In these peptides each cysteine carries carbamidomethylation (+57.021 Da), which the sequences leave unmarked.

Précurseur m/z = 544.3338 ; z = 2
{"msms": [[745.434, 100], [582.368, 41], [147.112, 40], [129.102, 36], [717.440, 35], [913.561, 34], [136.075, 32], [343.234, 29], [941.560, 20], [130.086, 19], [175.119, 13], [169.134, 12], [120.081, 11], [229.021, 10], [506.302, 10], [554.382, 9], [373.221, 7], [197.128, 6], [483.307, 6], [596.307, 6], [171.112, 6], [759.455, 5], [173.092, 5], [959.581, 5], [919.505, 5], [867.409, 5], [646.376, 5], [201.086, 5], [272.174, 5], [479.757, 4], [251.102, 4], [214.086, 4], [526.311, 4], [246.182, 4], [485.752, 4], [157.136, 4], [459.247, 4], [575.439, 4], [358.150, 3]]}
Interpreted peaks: 147.112 -> y1 +K, 246.182 -> y2 +V, 343.234 -> y3 +P, 506.302 -> y4 +Y, 483.307 -> b5, 582.368 -> b6 +V, 745.434 -> b7 +Y, 373.221 -> b7²⁺, 941.560 -> b9 +PV, 129.102 -> y1-H2O, 130.086 -> y1-NH3, 717.440 -> a7, 913.561 -> a9, 169.134 -> internal-PV-CO, 171.112 -> internal-LG, 197.128 -> internal-PV, 136.075 -> imm. Y
Putative peptide: RLGVGVYPVK [very strong, 99%]
Calculated monoisotopic mass: 1086.6550 Da | Mass error: -1.8 ppm | Share of listed intensity explained: 78% | Bonds covered: 5 of 9 | From protein: Membrane-associated phosphatidylinositol transfer protein 3 (PITPNM3, Q9BZ71) | Protein's organism: Homo sapiens | Precursor neutral mass: 1086.653 Da

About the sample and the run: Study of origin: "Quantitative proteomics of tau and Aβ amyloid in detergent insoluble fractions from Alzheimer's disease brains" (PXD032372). organism=Homo sapiens. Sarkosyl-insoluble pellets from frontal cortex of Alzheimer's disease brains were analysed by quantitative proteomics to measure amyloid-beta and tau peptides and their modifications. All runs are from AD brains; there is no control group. Conditions of this sample: material: frontal cortex; clinical group: Alzheimer's disease. Protease used: trypsin. For these measurements the instrument was Orbitrap Eclipse and fragmentation was done by HCD.